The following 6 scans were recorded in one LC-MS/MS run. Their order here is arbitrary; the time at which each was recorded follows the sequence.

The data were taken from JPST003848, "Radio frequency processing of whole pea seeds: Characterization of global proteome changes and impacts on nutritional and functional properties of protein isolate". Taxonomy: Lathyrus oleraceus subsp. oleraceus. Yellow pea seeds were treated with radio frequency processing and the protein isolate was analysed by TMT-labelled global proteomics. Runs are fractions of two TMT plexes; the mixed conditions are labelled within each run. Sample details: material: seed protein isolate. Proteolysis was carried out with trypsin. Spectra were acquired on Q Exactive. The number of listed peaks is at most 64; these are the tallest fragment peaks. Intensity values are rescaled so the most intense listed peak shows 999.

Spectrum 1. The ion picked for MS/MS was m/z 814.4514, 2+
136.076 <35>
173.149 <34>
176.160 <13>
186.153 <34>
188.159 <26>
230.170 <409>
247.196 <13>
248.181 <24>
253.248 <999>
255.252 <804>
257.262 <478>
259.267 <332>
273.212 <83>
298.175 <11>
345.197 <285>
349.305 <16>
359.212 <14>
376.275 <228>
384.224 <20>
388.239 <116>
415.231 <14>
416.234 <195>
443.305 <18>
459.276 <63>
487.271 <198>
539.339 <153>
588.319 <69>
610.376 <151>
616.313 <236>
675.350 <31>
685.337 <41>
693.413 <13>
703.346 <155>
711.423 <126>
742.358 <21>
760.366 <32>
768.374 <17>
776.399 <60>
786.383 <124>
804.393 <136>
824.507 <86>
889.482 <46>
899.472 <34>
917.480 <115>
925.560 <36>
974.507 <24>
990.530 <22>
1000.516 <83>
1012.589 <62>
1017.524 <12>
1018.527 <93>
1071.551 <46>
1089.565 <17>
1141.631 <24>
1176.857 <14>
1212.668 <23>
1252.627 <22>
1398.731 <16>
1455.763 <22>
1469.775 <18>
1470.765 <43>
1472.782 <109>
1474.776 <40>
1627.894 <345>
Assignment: (tmt)-DAAESTLTAYK(tmt) (prob. 99%)
Matched peaks: 136.076 -> imm(Y), 230.170 -> cleaved tag, 345.197 -> b1, 376.275 -> y1, 388.239 -> a2, 416.234 -> b2, 459.276 -> a3, 487.271 -> b3, 539.339 -> y2, 588.319 -> a4, 610.376 -> y3, 616.313 -> b4, 675.350 -> a5, 685.337 -> b5-H2O, 693.413 -> y4-H2O, 703.346 -> b5, 711.423 -> y4, 776.399 -> a6, 786.383 -> b6-H2O, 804.393 -> b6, 824.507 -> y5, 889.482 -> a7, 899.472 -> b7-H2O, 917.480 -> b7, 925.560 -> y6, 990.530 -> a8, 1000.516 -> b8-H2O, 1012.589 -> y7, 1018.527 -> b8, 1071.551 -> b9-H2O, 1089.565 -> b9, 1141.631 -> y8, 1212.668 -> y9, 1252.627 -> b10, 1627.894 -> prec
RT (min): 46.6

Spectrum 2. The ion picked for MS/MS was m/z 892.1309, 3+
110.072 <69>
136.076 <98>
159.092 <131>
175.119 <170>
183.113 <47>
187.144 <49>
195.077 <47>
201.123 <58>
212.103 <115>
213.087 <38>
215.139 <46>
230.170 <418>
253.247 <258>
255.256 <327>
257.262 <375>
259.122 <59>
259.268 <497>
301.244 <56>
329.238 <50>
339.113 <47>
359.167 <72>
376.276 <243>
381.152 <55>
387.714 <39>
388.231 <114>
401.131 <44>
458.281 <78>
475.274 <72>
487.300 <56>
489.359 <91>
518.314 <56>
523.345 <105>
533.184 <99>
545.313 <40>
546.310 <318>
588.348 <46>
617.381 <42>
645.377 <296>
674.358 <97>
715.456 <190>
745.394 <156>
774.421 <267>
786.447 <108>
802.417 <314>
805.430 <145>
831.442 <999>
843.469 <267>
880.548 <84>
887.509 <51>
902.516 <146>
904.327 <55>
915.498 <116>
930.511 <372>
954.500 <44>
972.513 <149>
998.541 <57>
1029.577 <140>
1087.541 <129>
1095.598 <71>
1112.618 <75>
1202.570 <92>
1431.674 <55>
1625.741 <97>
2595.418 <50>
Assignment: (tmt)-GTSAVEGVVTLTQDDEGPTTVNVR (prob. 99%)
Matched peaks: 175.119 -> y1, 183.113 -> VT-H2O internal, 187.144 -> TL-CO internal, 201.123 -> VT internal, 215.139 -> TL internal, 230.170 -> cleaved tag, 388.231 -> y3, 475.274 -> b3, 487.300 -> y4, 518.314 -> a4, 546.310 -> b4, 588.348 -> y5, 617.381 -> a5, 645.377 -> b5, 774.421 -> b6, 786.447 -> y7, 831.442 -> b7, 843.469 -> y8, 902.516 -> a8, 930.511 -> b8, 954.500 -> y9-H2O, 972.513 -> y9, 1029.577 -> b9, 1087.541 -> y10, 1112.618 -> b10-H2O, 1202.570 -> y11, 1431.674 -> y13
RT (min): 61.9

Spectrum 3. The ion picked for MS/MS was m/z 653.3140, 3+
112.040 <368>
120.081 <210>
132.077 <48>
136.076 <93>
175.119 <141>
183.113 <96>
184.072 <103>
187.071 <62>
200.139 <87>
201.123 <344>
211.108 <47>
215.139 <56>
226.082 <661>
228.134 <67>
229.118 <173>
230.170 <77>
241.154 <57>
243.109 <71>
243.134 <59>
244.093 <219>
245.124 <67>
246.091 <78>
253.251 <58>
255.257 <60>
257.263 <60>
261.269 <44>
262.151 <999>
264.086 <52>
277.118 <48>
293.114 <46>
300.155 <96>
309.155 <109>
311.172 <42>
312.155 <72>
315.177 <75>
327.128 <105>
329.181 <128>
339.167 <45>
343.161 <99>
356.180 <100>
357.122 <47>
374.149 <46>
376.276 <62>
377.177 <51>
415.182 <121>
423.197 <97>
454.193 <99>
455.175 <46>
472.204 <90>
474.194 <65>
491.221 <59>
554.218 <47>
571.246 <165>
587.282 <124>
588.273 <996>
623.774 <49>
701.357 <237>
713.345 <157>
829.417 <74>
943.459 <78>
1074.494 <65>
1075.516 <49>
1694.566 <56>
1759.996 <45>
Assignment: (ac)-SNIDIEGIMNQLPNDSR (prob. 99%)
Matched peaks: 175.119 -> y1, 187.071 -> EG internal, 200.139 -> NI-CO internal, 201.123 -> ID-CO internal, 215.139 -> IE-CO internal, 226.082 -> b2-H2O, 228.134 -> NI internal, 229.118 -> ID internal, 243.109 -> NQ internal, 243.134 -> IE internal, 244.093 -> b2, 245.124 -> y2-NH3, 246.091 -> MN internal, 262.151 -> y2, 300.155 -> IEG internal, 327.128 -> PND internal, 329.181 -> a3, 339.167 -> b3-H2O, 343.161 -> NID internal, 374.149 -> MNQ internal, 377.177 -> y3, 415.182 -> DIEG internal, 454.193 -> b4-H2O, 455.175 -> b4-NH3, 472.204 -> b4, 474.194 -> y4-NH3, 491.221 -> y4, 571.246 -> y5-NH3, 588.273 -> y5, 701.357 -> y6, 829.417 -> y7, 943.459 -> y8, 1074.494 -> y9
RT (min): 80.6

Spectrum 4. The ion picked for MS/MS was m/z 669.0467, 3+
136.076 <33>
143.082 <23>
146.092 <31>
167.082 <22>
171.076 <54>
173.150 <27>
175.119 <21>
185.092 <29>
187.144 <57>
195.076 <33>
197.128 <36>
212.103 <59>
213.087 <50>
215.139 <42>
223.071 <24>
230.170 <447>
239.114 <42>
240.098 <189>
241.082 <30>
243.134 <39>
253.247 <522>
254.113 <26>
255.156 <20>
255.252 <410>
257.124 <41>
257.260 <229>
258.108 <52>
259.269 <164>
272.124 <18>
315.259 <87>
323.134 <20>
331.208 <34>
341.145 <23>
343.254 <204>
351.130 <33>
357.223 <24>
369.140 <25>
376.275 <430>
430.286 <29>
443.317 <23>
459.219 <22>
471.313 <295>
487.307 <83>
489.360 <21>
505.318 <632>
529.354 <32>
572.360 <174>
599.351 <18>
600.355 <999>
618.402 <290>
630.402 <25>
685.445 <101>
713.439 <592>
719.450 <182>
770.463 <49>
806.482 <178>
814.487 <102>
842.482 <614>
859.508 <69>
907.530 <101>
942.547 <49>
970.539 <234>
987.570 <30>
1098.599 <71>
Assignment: (tmt)-IQELEQQTSTLEK(tmt) (prob. 99%)
Matched peaks: 187.144 -> TL-CO internal, 197.128 -> TL-H2O internal, 215.139 -> TL internal, 230.170 -> cleaved tag, 240.098 -> QE-H2O internal, 243.134 -> EL internal, 257.124 -> QQ internal, 258.108 -> QE internal, 315.259 -> a1, 343.254 -> b1, 376.275 -> y1, 443.317 -> a2, 471.313 -> b2, 487.307 -> y2-H2O, 505.318 -> y2, 572.360 -> a3, 600.355 -> b3, 618.402 -> y3, 685.445 -> a4, 713.439 -> b4, 719.450 -> y4, 806.482 -> y5, 814.487 -> a5, 842.482 -> b5, 907.530 -> y6, 942.547 -> a6, 970.539 -> b6, 1098.599 -> b7
RT (min): 57.7

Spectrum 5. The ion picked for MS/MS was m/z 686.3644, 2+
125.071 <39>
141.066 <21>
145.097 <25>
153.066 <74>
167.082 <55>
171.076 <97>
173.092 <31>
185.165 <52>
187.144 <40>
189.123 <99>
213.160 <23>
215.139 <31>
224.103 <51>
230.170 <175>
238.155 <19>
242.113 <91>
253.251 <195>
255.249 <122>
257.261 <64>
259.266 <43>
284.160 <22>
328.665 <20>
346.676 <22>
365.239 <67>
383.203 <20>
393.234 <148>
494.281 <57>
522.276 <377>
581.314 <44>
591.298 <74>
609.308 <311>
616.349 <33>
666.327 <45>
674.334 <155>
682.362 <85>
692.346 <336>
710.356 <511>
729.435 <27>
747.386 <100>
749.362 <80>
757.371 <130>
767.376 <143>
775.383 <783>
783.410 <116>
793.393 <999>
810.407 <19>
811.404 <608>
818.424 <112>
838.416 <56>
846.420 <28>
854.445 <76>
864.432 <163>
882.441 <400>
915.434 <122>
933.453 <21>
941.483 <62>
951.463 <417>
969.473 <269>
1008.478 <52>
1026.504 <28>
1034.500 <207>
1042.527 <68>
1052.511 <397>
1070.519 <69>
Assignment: (tmt)-YESTTASTLVA (prob. 99%)
Matched peaks: 145.097 -> TA-CO internal, 173.092 -> TA internal, 185.165 -> LV-CO internal, 187.144 -> TL-CO internal, 189.123 -> y2, 213.160 -> LV internal, 215.139 -> TL internal, 230.170 -> cleaved tag, 365.239 -> a1, 393.234 -> b1, 494.281 -> a2, 522.276 -> b2, 581.314 -> a3, 591.298 -> b3-H2O, 609.308 -> b3, 682.362 -> a4, 692.346 -> b4-H2O, 710.356 -> b4, 783.410 -> a5, 793.393 -> b5-H2O, 811.404 -> b5, 854.445 -> a6, 864.432 -> b6-H2O, 882.441 -> b6, 941.483 -> a7, 951.463 -> b7-H2O, 969.473 -> b7, 1042.527 -> a8, 1052.511 -> b8-H2O, 1070.519 -> b8
RT (min): 51.5

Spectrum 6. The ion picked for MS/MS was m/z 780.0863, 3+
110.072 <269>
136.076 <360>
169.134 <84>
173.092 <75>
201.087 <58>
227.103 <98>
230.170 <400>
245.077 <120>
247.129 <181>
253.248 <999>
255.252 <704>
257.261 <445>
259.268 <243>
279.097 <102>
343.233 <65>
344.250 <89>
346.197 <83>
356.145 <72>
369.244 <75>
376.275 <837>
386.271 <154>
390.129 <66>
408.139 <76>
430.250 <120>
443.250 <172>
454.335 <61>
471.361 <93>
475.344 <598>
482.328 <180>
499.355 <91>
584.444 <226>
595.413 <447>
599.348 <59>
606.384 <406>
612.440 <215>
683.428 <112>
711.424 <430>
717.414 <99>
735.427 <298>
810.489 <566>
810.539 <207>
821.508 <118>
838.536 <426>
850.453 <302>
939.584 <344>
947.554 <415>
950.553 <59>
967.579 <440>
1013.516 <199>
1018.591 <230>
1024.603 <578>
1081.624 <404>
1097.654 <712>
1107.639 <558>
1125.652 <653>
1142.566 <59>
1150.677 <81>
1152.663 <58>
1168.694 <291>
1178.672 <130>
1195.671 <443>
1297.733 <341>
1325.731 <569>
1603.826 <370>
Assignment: (tmt)-RLLPEEGTAEYDEMVK(tmt) (prob. 99%)
Matched peaks: 136.076 -> imm(Y), 173.092 -> TA internal, 201.087 -> AE internal, 227.103 -> PE internal, 230.170 -> cleaved tag, 245.077 -> DE internal, 279.097 -> YD internal, 356.145 -> PEE internal, 376.275 -> y1, 386.271 -> b1, 390.129 -> EYD-H2O internal, 408.139 -> EYD internal, 471.361 -> a2, 475.344 -> y2, 482.328 -> b2-NH3, 499.355 -> b2, 584.444 -> a3, 595.413 -> b3-NH3, 606.384 -> y3, 612.440 -> b3, 717.414 -> y4-H2O, 735.427 -> y4, 810.539 -> a5, 821.508 -> b5-NH3, 838.536 -> b5, 850.453 -> y5, 939.584 -> a6, 950.553 -> b6-NH3, 967.579 -> b6, 1013.516 -> y6, 1024.603 -> b7, 1097.654 -> a8, 1107.639 -> b8-H2O, 1125.652 -> b8, 1142.566 -> y7, 1178.672 -> b9-H2O, 1297.733 -> a10, 1325.731 -> b10, 1603.826 -> b12
RT (min): 54.7